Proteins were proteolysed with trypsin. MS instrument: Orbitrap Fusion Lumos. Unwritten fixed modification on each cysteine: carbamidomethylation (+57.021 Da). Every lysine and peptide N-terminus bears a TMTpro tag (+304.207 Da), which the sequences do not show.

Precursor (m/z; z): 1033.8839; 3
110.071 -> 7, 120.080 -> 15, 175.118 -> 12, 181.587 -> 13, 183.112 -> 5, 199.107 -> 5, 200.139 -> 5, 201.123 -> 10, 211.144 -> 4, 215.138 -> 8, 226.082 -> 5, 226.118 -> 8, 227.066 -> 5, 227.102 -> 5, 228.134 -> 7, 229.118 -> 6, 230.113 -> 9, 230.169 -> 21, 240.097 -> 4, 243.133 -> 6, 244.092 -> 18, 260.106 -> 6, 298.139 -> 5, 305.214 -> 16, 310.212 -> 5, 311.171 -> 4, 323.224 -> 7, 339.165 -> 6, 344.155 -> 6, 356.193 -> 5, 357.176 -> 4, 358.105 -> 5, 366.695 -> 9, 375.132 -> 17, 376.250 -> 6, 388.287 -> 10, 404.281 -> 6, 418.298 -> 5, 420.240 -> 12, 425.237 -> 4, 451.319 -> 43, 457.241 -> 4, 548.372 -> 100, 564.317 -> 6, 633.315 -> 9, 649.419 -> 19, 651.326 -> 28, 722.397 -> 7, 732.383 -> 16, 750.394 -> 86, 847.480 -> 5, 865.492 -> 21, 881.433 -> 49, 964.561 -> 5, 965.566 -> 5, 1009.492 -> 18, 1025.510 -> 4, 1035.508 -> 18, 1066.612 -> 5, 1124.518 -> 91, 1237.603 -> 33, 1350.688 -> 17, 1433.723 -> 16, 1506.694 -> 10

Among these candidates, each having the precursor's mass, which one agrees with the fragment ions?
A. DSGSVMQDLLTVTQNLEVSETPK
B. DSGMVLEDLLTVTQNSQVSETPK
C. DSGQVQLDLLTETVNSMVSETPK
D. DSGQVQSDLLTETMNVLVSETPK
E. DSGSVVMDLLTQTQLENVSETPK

A; DSGSVMQDLLTVTQNLEVSETPK. b and y ions with a match: 13 for A, 6 for B, 6 for C, 6 for D and 8 for E.

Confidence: 99%
Fragment matches:
TV-H2O internal: 183.112
TP internal: 199.107
NL-CO internal: 200.139
TV internal: 201.123
LT internal: 215.138
NL internal: 228.134
DL internal: 229.118
TQ internal: 230.113
LE internal: 243.133
QD internal: 244.092
MQ internal: 260.106
tag ion: 305.214
TQN internal: 344.155
QNL internal: 356.193
QDL internal: 357.176
MQD internal: 375.132
b1: 420.240
y1: 451.319
TQNL internal: 457.241
y2: 548.372
b4-H2O: 633.315
y3: 649.419
b4: 651.326
a5: 722.397
b5-H2O: 732.383
b5: 750.394
y5-H2O: 847.480
y5: 865.492
b6: 881.433
y6: 964.561
y6 iso1: 965.566
b7: 1009.492
b8: 1124.518
b9: 1237.603
b10: 1350.688
b11-H2O: 1433.723